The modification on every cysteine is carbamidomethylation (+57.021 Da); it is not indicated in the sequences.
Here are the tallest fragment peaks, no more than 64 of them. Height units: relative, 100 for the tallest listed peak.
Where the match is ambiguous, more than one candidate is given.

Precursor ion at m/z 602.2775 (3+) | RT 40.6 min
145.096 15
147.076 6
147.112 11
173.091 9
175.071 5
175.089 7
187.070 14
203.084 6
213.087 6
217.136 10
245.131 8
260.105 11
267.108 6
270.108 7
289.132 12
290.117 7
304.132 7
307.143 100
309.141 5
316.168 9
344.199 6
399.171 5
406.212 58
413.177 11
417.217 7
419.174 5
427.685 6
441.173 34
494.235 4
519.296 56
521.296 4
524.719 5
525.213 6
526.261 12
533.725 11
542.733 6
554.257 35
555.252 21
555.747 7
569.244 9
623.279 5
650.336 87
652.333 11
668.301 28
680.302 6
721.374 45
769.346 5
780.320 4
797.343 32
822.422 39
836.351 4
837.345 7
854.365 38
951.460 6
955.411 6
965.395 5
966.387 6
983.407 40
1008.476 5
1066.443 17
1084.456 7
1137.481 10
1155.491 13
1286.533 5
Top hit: SSEHINEGETAMLVCK [secure]
Modified residues: only the fixed ones; Formula: C73H121N21O28S2; Backbone bonds with an ion: 13 of 15; Protein's organism: Homo sapiens; Order not shown by the fragments: E3-H4
Assignments:
- 145.10: int TA-CO
- 147.08: a2
- 147.11: y1
- 173.09: int TA
- 175.07: b2
- 175.09: int AM-CO
- 187.07: int EG
- 203.08: int AM
- 217.14: int ML-CO
- 245.13: int ML
- 260.11: int VC
- 267.11: int EH
- 289.13: y2-H2O
- 290.12: y2-NH3
- 304.13: int TAM
- 307.14: y2
- 316.17: int AML
- 344.20: int MLV
- 399.17: b7^2
- 406.21: y3
- 413.18: a4
- 417.22: int TAML
- 419.17: b8-NH3^2
- 427.69: b8^2
- 441.17: b4
- 494.24: int EHIN
- 519.30: y4
- 526.26: a5
- 533.73: b10-H2O^2
- 542.73: b10^2
- 554.26: b5
- 569.24: b11-H2O^2
- 650.34: y5
- 668.30: b6
- 721.37: y6
- 769.35: a7
- 780.32: b7-NH3
- 797.34: b7
- 822.42: y7
- 836.35: b8-H2O
- 837.35: b8-NH3
- 854.37: b8
- 951.46: y8
- 955.41: a9
- 965.40: b9-H2O
- 966.39: b9-NH3
- 983.41: b9
- 1008.48: y9
- 1066.44: b10-H2O
- 1084.46: b10
- 1137.48: b11-H2O
- 1155.49: b11
- 1286.53: b12

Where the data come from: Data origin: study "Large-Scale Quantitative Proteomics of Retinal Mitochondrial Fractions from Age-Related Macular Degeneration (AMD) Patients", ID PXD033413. This one is from Homo sapiens. Protein cleavage by trypsin. What were the spectra measured on? Orbitrap Fusion Lumos.